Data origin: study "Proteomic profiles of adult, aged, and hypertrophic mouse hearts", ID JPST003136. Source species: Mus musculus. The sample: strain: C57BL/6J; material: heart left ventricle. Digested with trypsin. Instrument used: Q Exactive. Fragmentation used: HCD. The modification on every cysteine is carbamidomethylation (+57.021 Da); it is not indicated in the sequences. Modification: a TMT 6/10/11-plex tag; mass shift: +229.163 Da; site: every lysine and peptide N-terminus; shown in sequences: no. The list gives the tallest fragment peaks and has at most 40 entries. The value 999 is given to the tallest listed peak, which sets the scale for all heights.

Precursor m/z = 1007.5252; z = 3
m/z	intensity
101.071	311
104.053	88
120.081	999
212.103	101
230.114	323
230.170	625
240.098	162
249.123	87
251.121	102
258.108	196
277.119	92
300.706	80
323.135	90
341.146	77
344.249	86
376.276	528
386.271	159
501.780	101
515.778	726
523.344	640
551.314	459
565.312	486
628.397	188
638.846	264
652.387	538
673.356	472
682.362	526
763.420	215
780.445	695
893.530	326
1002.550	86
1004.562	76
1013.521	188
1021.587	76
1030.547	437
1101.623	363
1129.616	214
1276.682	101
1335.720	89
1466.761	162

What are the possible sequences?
{"RIEGGSSNVFSMFEQTQIQEFK": "99%"}

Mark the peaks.
120.081 immonium F
515.778 b8(2+)
780.445 y4
523.344 y2
230.170 whole tag
652.387 y3
376.276 y1
682.362 b11(2+)
565.312 b9(2+)
673.356 b11-H2O(2+)
1030.547 b8
1101.623 a9
893.530 y5
230.114 QT internal
101.071 immonium Q
638.846 b10(2+)
763.420 y4-NH3
1129.616 b9
258.108 EQ internal
1013.521 b8-NH3
628.397 b3
240.098 EQ-H2O internal
386.271 b1
1276.682 b10
212.103 QT-H2O internal
277.119 FE internal
104.053 immonium M
249.123 FE-CO internal
1002.550 a8
1004.562 y6-NH3
1021.587 y6

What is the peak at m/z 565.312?
Identity of m/z 565.312: b9(2+) - the first 9 residues (RIEGGSSNV), charge 2+.

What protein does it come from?
Myosin regulatory light chain 2, ventricular/cardiac muscle isoform (Myl2, P51667), residues 9 to 30 (other genes whose proteins hold it: 1).